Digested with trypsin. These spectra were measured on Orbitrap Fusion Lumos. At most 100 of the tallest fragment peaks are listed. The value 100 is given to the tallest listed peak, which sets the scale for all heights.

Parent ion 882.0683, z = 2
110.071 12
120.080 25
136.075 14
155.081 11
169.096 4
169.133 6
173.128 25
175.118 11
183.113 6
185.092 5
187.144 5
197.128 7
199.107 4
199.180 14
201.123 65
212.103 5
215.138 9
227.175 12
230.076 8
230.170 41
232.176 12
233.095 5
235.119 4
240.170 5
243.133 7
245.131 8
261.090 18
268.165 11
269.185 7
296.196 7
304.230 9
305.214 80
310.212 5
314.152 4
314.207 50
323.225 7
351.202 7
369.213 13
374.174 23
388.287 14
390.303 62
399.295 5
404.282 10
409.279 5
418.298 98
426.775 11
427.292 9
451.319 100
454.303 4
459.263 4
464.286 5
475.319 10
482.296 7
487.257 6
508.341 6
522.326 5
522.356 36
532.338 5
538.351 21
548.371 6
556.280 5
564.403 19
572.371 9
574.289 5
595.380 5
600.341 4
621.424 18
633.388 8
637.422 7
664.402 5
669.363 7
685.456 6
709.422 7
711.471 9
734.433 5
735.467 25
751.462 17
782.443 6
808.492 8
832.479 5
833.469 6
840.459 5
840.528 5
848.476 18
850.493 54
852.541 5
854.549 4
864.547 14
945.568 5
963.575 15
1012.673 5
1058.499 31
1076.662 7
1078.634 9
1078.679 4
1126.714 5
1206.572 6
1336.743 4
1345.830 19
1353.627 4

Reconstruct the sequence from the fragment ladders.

For the precursor at m/z 882.0683 in charge state 2+, the neutral mass is 1762.122 Da.

y series from the C-terminal end, starting value H2O + H+ (19.018):
y1 451.319: +432.301 = K(+304.21)
y2 538.351: +87.032 = S
y3 637.422: +99.071 = V
y4 751.462: +114.040 = N
y5 864.547: +113.085 = L/I
y7 1078.679: +214.132 = a mass that would fit L/I + T
y? 1345.830: +267.151 = an open gap
From: last y ion; to: whole peptide (MH+); difference: 417.30 = L/I with the terminal +304.21

Series: b; read from: N-terminus; start: a proton (1.007):
b1 418.298: +417.291 = L/I with the terminal +304.21
b3 572.371: +154.073 = a mass that would fit G + P
b4 685.456: +113.085 = L/I
b? 1012.673: +327.217 = an open gap
b? 1126.714: +114.041 = N
From the end of the b ladder to the whole peptide (MH+, less water): 618.40 = an open gap

That gives (+304.21)-L{154.073}L{214.132}LNVSK(+304.21); these steps do not settle the rest. Any L could be I.

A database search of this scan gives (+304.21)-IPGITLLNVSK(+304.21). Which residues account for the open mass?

PG accounts for the 154.073 gap (calc. 154.074).
TL accounts for the 214.132 gap (calc. 214.132).
Whole peptide: calculated 1762.121 Da, measured 1762.122.

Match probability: 99%
Peak assignments: y1 (451.319); b1 (418.298); cleaved tag (305.214); a1 (390.303); y2 (538.351); y10 (1345.830); y4 (751.462); y5 (864.547); internal-PGIT (369.213); internal-PGI (268.165); b3 (572.371); internal-PGITL (482.296); y3 (637.422); b4 (685.456); y4-NH3 (734.433); internal-PGITLL (595.380); b7 (1012.673); b8 (1126.714); y7 (1078.679)